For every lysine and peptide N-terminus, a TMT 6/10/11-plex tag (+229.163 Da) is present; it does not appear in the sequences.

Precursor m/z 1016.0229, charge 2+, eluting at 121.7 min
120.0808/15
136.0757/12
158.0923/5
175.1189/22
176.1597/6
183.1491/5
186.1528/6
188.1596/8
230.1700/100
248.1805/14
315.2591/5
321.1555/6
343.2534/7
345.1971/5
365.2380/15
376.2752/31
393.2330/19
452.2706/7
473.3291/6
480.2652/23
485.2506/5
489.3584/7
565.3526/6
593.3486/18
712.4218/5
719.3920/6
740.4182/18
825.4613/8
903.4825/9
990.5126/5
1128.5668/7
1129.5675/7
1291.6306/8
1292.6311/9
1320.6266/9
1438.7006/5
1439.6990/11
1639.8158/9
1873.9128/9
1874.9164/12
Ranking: {"YSLFYSSENLIFYR": "99%"}
Molecular formula: C95[13C]4H140N19[15N]O26 | Mass error: -2.0 ppm | Bonds covered: 10 of 13 | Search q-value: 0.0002 | Measured neutral mass: 2030.031 Da | Stretches of unproven order: S7-E8, F12-Y13
Fragment annotation: 120.0808 is imm F, 136.0757 is imm Y, 158.0923 is y1-17, 175.1189 is y1, 230.1700 is intact tag, 321.1555 is y2-17, 365.2380 is a1, 393.2330 is b1, 452.2706 is a2, 480.2652 is b2, 485.2506 is y3, 565.3526 is a3, 593.3486 is b3, 712.4218 is a4, 740.4182 is b4, 825.4613 is y6, 903.4825 is b5, 990.5126 is b6, 1128.5668 is y9, 1129.5675 is y9 isotope, 1291.6306 is y10, 1292.6311 is a9, 1320.6266 is b9, 1438.7006 is y11

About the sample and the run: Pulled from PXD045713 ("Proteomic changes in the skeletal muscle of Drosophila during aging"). Sample origin: Drosophila melanogaster. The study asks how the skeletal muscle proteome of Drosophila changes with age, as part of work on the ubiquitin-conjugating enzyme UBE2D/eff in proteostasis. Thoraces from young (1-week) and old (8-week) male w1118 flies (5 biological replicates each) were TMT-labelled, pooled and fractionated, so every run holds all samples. Sample conditions: run type: fraction series; strain: w1118; material: thorax (skeletal muscle), male; mixed conditions: age 1 week and 8 weeks; fraction: 14. Protease for the digest: trypsin. The spectra come from Orbitrap Fusion, and fragmentation was by HCD.